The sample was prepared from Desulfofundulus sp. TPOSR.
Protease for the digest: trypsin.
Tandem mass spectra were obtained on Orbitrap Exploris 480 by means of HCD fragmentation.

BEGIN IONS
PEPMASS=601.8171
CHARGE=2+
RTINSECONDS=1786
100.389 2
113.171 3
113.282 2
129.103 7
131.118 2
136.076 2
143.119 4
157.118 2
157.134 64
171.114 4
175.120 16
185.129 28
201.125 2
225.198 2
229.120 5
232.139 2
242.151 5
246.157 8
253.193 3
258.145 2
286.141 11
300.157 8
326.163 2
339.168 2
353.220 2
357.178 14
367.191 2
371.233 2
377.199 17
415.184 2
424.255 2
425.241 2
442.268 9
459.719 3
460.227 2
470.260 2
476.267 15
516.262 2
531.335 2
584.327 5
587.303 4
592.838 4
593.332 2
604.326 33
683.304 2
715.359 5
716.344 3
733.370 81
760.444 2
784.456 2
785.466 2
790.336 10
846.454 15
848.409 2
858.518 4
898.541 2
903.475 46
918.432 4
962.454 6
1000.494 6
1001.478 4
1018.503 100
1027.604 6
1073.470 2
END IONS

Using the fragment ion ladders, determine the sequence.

The precursor m/z of 601.8171 at charge 2+ translates to a neutral mass of 1201.620 Da.

y series (read from the C-terminus; start 19.018, water plus a proton):
y1 175.120: +156.102 = R
y2 246.157: +71.037 = A
y3 377.199: +131.042 = M
y4 476.267: +99.068 = V
y5 604.326: +128.059 = Q
y6 733.370: +129.044 = E
y7 846.454: +113.084 = L/I
y8 903.475: +57.021 = G
y9 1018.503: +115.028 = D
Remainder from the last y ion to MH+: 184.12 = a mass that would fit A + L/I

Here is the b series, read from the N-terminus and starting from a proton (1.007):
b2 185.129: +184.122 = a mass that would fit A + L/I
b3 300.157: +115.028 = D
b4 357.178: +57.021 = G
b5 470.260: +113.082 = L/I

Together the steps give [184.122]DGLEQVMAR, with each open stretch written as its mass. Read L as L or I.

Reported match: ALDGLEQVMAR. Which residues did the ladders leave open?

184.122 = AL (calculated 184.121)
Calculated mass 1201.613 Da; observed 1201.620 Da.

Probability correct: 0.99
Matched peaks: y9 1018.503, y6 733.370, a2 157.134, y8 903.475, y5 604.326, b2 185.129, y3 377.199, y1 175.120, y7 846.454, y4 476.267, b4 357.178, LDG internal 286.141, a5 442.268, b3 300.157, y2 246.157, y9-18 1000.494, y6-18 715.359, LD internal 229.120, y9-17 1001.478, GL internal 171.114, y5-17 587.303, GL-28 internal 143.119, y6-17 716.344, LD-28 internal 201.125, b5 470.260, b4-18 339.168, DGLE internal 415.184, y6^2 367.191